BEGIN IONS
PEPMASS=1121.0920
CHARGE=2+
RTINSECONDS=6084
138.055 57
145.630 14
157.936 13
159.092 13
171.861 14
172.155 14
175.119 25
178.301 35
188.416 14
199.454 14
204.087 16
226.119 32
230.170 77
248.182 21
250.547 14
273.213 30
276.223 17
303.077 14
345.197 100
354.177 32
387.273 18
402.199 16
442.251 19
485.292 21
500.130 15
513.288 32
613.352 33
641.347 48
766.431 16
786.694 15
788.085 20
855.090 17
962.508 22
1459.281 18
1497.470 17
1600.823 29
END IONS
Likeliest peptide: [+229.1629]-DPAQPQQWVSSQVLLC[+57.0215]R
Confidence: 0.90
Modified residues: a TMT 6/10/11-plex tag on the N-terminus and carbamidomethylation on C16
Monoisotopic mass: 2240.1575 Da
Precursor error: +5.3 ppm
Bond coverage: 6 of 16
Source protein: Transmembrane protein 201 (Tmem201, A2A8U2)
Position in protein: 106-122
Protein's organism: Mus musculus
Measured neutral mass: 2240.169 Da
Peak annotations: b1 (345.197), cleaved tag (230.170), b4 (641.347), a4 (613.352), b3 (513.288), internal QPQ (354.177), y13 (1600.823), y1 (175.119), y8 (962.508), a3 (485.292), b2 (442.251), internal VSSQ (402.199), Imm-W (159.092)

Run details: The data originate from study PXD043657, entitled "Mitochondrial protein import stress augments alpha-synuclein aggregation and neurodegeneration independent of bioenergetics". This sample is of Mus musculus origin. Sample conditions: material: spinal cord, Triton X-100 insoluble fraction; extract: 0.5% Triton X-100 insoluble fraction. Protein digestion was performed with trypsin. Note that the instrument was Orbitrap Fusion Lumos.